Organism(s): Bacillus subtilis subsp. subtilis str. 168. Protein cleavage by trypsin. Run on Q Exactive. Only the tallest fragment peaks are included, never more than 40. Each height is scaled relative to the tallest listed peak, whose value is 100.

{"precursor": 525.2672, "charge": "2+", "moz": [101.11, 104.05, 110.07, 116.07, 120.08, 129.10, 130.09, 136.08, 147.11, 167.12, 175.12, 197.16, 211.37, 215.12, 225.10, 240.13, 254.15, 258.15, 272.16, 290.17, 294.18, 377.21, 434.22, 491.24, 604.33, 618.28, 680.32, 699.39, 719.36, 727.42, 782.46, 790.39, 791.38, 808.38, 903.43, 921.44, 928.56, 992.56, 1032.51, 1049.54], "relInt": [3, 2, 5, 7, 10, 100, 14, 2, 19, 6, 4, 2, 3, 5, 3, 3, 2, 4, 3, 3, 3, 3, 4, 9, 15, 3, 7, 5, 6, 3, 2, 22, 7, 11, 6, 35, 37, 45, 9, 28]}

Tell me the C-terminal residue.
Lysine (K)

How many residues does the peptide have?
It contains 10 residues.

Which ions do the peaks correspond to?
147.11 [y1 +K]; 290.17 [y2 +E[+14.0157]]; 377.21 [y3 +S]; 434.22 [y4 +G]; 491.24 [y5 +G]; 604.33 [y6 +L]; 719.36 [y7 +D]; 790.39 [y8 +A]; 921.44 [y9 +M]; 903.43 [b9]; 129.10 [y1-H2O]; 130.09 [y1-NH3]; 272.16 [y2-H2O]; 101.11 [a1]; 104.05 [imm(M)]

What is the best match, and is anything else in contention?
KMADLGGSE[+14.0157]K
Confidence in the match: highly likely

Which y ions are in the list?
y1, y2, y3, y4, y5, y6, y7, y8 and y9.